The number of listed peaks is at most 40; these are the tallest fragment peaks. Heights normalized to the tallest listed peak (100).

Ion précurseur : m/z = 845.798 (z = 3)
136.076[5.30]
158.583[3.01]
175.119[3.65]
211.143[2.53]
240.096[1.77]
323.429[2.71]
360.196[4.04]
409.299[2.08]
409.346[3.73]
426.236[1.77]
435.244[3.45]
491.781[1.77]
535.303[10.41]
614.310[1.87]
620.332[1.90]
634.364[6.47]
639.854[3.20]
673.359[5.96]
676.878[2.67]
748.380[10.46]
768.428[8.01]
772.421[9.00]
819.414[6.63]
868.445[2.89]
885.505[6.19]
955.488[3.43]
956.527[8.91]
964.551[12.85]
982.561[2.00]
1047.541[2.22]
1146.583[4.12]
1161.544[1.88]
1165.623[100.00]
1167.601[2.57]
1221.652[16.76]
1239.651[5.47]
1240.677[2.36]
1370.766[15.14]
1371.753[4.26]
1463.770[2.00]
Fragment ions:
ion	m/z
y1	175.119
int. LP	211.143
b8-H2O^2	426.236
b8^2	435.244
b9^2	491.781
b10^2	535.303
b12-H2O^2	620.332
y12^2	639.854
b13-H2O^2	676.878
b7	768.428
y8	868.445
y9	955.488
b9-H2O	964.551
b9	982.561
y11	1165.623
b12-H2O	1239.651
b12-NH3	1240.677
b13	1370.766
Top candidate: RLAQEAVTLSTSLPLSSSSSVFVR, probability 90%
PTMs: none; Formula: C110H187N31O37; Bond coverage: 9 of 23; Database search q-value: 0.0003; Organism: Homo sapiens; Measured neutral mass: 2534.372 Da; Residues the ladder does not order: R1-V7, T11-S12, P14-L15, S17-V23

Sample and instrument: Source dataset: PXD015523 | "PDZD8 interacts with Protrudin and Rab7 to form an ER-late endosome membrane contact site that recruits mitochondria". Sample from Homo sapiens. Peptides were produced with trypsin as the protease. Measurements were performed with Q Exactive Plus as the instrument. Fragment peaks have been charge-reduced to 1+ wherever their charge could be determined.